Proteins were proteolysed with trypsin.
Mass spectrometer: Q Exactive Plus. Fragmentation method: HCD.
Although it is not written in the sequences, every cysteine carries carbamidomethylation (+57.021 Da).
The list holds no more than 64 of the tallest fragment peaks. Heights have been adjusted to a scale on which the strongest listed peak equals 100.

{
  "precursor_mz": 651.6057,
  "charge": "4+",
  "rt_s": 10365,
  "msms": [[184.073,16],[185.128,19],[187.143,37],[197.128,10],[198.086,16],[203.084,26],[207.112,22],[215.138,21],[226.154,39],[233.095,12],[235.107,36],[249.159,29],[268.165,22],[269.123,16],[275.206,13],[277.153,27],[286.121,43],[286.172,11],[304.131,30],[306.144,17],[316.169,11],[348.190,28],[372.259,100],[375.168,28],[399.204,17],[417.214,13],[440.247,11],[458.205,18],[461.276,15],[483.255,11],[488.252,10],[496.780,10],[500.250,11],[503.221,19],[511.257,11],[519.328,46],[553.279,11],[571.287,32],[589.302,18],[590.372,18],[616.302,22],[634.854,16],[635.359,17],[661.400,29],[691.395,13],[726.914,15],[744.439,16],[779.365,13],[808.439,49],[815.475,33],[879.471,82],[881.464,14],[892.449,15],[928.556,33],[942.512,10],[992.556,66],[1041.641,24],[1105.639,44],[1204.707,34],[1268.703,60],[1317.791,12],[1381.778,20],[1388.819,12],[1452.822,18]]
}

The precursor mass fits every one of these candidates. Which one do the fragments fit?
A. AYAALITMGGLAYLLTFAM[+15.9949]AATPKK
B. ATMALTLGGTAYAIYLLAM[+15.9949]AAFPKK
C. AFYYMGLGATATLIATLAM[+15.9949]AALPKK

It's B: ATMALTLGGTAYAIYLLAM[+15.9949]AAFPKK.

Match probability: 99%
Assigned peaks: 185.128 (AL internal); 187.143 (LT-28 internal); 197.128 (LT-18 internal); 203.084 (MA internal); 207.112 (AY-28 internal); 215.138 (LT internal); 226.154 (PK internal); 233.095 (TM internal); 235.107 (AY internal); 249.159 (IY-28 internal); 268.165 (ALT-18 internal); 275.206 (y2); 277.153 (IY internal); 286.121 (b3-18); 286.172 (ALT internal); 304.131 (b3); 306.144 (AYA internal); 316.169 (MAL internal); 348.190 (YAI internal); 372.259 (y3); 375.168 (b4); 417.214 (TMAL internal); 461.276 (AIYL internal); 488.252 (b5); 496.780 (y9^2); 511.257 (YAIY internal); 519.328 (y4); 571.287 (b6-18); 589.302 (b6); 634.854 (y11^2); 635.359 (y11^2 13C); 661.400 (y6); 691.395 (y12^2); 726.914 (y13^2); 744.439 (y7-64); 808.439 (y7); 815.475 (y8-64); 879.471 (y8); 928.556 (y9-64); 942.512 (y18-18^2); 992.556 (y9); 1041.641 (y10-64); 1105.639 (y10); 1204.707 (y11-64); 1268.703 (y11); 1317.791 (y12-64); 1381.778 (y12); 1388.819 (y13-64); 1452.822 (y13)